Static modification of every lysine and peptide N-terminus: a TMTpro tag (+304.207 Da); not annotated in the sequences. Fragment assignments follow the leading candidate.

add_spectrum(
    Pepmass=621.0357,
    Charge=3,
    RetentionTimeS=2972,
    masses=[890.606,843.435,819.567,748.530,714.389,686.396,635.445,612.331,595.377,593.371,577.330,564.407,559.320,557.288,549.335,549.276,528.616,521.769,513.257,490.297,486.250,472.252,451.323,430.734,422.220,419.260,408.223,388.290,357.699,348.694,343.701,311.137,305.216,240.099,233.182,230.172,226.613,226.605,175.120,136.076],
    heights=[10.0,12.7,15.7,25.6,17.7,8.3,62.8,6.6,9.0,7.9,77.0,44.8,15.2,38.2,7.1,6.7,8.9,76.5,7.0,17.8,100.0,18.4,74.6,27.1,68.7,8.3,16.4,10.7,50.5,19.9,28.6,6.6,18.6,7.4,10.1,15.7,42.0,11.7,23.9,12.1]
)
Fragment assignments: 451.323 = y1 +K; 564.407 = y2 +L; 635.445 = y3 +A; 748.530 = y4 +I; 819.567 = y5 +A; 890.606 = y6 +A; 419.260 = b1 +N; 490.297 = b2 +A; 577.330 = b3 +S; 714.389 = b4 +H; 357.699 = b4^2; 843.435 = b5 +E; 422.220 = b5^2; 486.250 = b6^2 +Q; 521.769 = b7^2 +A; 557.288 = b8^2 +A; 559.320 = b3-H2O; 348.694 = b4-H2O^2; 513.257 = b7-NH3^2; 549.335 = a3; 686.396 = a4; 305.216 = cleaved tag
Best candidate: NASHEQAAIALK
Match confidence: confident
Chemical formula: C69[13C]14H139N19[15N]4O24
Theoretical neutral mass: 1860.0714 Da
Error: +7.4 ppm
Cleavages seen: 11 of 11
From protein: Disks large homolog 4 (Dlg4, Q62108)
Protein's organism: Mus musculus
Precursor neutral mass: 1860.085 Da
Order not fixed by the main ion series: none

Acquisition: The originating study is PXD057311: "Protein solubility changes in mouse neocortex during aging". The material is from Mus musculus. Neocortex tissue fractions run on short gels, in-gel trypsin digestion, TMT 18-plex labelling, pooling, basic pH reverse phase fractionation, nano C18 LC-MS/MS (90 min gradient) in data-dependent HCD mode on an Orbitrap. Experimental condition: run type: fraction series; material: neocortex; fraction: basic pH fraction 64. The proteins had been digested by trypsin. Precursors were fragmented using HCD; instrument: Orbitrap Exploris 480.